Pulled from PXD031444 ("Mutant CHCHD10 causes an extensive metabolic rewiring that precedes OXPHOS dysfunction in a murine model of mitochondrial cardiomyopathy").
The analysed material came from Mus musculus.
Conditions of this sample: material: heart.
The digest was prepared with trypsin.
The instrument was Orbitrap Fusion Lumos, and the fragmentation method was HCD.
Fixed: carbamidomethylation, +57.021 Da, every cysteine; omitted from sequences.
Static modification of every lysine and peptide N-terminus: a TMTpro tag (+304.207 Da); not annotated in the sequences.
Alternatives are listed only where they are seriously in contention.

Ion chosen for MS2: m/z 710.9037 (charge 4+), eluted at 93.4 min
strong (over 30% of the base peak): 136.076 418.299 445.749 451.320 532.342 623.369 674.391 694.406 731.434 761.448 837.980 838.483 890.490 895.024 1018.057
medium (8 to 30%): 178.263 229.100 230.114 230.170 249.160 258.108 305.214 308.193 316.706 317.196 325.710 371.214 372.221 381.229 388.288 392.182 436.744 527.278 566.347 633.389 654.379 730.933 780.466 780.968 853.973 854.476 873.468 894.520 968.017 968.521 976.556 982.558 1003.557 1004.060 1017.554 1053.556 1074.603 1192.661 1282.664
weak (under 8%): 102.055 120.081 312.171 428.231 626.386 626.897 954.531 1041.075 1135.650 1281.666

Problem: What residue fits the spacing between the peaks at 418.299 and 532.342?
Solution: Taking the difference yields 114.043, in agreement with asparagine (N), residue mass 114.043.

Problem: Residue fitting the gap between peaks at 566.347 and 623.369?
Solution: The gap is 57.022, which matches glycine (G), residue mass 57.021.

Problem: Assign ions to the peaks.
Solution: 102.055 = immonium E | 136.076 = immonium Y | 229.100 = internal PM | 230.114 = internal TQ | 258.108 = internal QE | 305.214 = tag ion | 392.182 = internal YLD | 418.299 = b1 | 451.320 = y1 | 532.342 = b2 | 566.347 = y2 | 623.369 = y3 | 633.389 = b3 | 674.391 = y10^2 | 694.406 = y4 | 730.933 = y11^2 | 731.434 = y11^2+i | 761.448 = b4 | 780.466 = y12^2 | 780.968 = y12^2+i | 837.980 = y13^2 | 838.483 = y13^2+i | 853.973 = b12^2 | 854.476 = b12^2+i | 873.468 = b5-NH3 | 890.490 = b5 | 894.520 = y14^2 | 968.017 = b14^2 | 968.521 = b14^2+i | 1017.554 = b15^2 | 1053.556 = b6 | 1281.666 = b8 | 1282.664 = b8+i

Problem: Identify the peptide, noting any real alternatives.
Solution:
* INTQEYLDVLGRPMVLAGDK	99%

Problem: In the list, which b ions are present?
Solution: b1, b2, b3, b4, b5, b6, b8, b12, b14 and b15.

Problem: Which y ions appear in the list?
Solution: y1, y2, y3, y4, y10, y11, y12, y13 and y14.